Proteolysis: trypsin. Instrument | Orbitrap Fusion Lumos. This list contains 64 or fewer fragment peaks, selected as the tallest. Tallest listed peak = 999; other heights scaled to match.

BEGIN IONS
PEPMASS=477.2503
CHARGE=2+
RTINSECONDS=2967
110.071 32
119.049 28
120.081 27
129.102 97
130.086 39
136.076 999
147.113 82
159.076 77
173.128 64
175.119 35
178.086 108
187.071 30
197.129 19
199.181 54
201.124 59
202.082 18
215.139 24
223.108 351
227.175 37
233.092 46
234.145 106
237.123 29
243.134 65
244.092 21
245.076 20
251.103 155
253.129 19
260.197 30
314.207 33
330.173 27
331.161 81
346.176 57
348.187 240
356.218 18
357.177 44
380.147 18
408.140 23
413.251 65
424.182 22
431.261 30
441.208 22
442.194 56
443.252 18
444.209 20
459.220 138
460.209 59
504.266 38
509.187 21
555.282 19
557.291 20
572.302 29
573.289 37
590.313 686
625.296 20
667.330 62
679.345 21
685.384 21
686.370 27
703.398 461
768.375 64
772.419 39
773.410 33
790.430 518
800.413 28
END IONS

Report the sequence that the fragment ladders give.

Precursor at m/z 477.2503 and 2+, hence neutral mass 952.486 Da.

Stepping through the y ions from the C-terminus, beginning from water plus a proton (19.018):
y1 147.113: +128.095 = K
y2 234.145: +87.032 = S
y3 348.187: +114.042 = N
y5 590.313: +242.126 = a gap that could be E + L/I, or K + N
y6 703.398: +113.085 = L/I
y7 790.430: +87.032 = S
What remains between the final y ion and the whole peptide (MH+)? 163.06 = Y

Partial sequence: YSL[242.126 Da]NSK. Each L may be isoleucine.

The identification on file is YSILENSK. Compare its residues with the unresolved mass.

- LE: calculated 242.127, observed 242.126
Whole peptide: calculated 952.487 Da, measured 952.486.

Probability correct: 0.99
Annotation: 147.113 (y1 +K), 234.145 (y2 +S), 348.187 (y3 +N), 590.313 (y5 +LE), 703.398 (y6 +I), 790.430 (y7 +S), 251.103 (b2 +YS), 129.102 (y1-18), 130.086 (y1-17), 330.173 (y3-18), 331.161 (y3-17), 459.220 (y4-18), 572.302 (y5-18), 573.289 (y5-17), 685.384 (y6-18), 686.370 (y6-17), 772.419 (y7-18), 773.410 (y7-17), 233.092 (b2-18), 346.176 (b3-18), 223.108 (a2), 173.128 (int(SI-28)), 199.181 (int(IL-28)), 201.124 (int(SI)), 202.082 (int(NS)), 215.139 (int(LE-28)), 227.175 (int(IL)), 243.134 (int(LE)), 244.092 (int(EN)), 314.207 (int(SIL)), 356.218 (int(ILE)), 357.177 (int(LEN)), 443.252 (int(SILE)), 444.209 (int(LENS)), 136.076 (imm. Y)